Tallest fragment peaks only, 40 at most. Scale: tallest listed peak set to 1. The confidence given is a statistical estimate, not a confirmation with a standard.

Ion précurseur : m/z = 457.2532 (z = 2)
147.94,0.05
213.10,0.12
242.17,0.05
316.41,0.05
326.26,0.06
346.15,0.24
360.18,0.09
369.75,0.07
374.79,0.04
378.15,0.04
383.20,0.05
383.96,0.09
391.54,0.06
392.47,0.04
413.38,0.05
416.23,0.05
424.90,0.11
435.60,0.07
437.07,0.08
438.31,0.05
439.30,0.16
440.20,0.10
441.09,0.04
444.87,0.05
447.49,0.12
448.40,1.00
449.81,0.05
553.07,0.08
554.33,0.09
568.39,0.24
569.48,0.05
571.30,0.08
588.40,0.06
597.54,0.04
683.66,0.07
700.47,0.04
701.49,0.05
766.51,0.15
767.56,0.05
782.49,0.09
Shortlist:
  IVIQNPTE [0.95]
Formula: C40H68N10O14 | Backbone bonds with an ion: 4 of 7 | Protein's organism: Homo sapiens | Residues the ladder does not order: I1-V2, Q4-N5, P6-T7
Peak assignments:
147.94,0.05 "n/a"
213.10,0.12 "b2"
242.17,0.05 "n/a"
316.41,0.05 "n/a"
326.26,0.06 "b3"
346.15,0.24 "y3"
360.18,0.09 "n/a"
369.75,0.07 "n/a"
374.79,0.04 "n/a"
378.15,0.04 "n/a"
383.20,0.05 "n/a"
383.96,0.09 "n/a"
391.54,0.06 "n/a"
392.47,0.04 "n/a"
413.38,0.05 "n/a"
416.23,0.05 "n/a"
424.90,0.11 "n/a"
435.60,0.07 "n/a"
437.07,0.08 "n/a"
438.31,0.05 "n/a"
439.30,0.16 "n/a"
440.20,0.10 "n/a"
441.09,0.04 "n/a"
444.87,0.05 "n/a"
447.49,0.12 "n/a"
448.40,1.00 "precursor-H2O++"
449.81,0.05 "n/a"
553.07,0.08 "n/a"
554.33,0.09 "n/a"
568.39,0.24 "b5"
569.48,0.05 "b5 M+1"
571.30,0.08 "y5-NH3"
588.40,0.06 "y5"
597.54,0.04 "n/a"
683.66,0.07 "n/a"
700.47,0.04 "n/a"
701.49,0.05 "y6"
766.51,0.15 "b7"
767.56,0.05 "b7 M+1"
782.49,0.09 "y7-H2O"

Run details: The sample comes from Homo sapiens. Experimental condition: material: neurons. Digest: trypsin. MS instrument: LTQ Orbitrap Velos | fragmentation: CID. The fragment scans are low resolution (about ±0.5 m/z).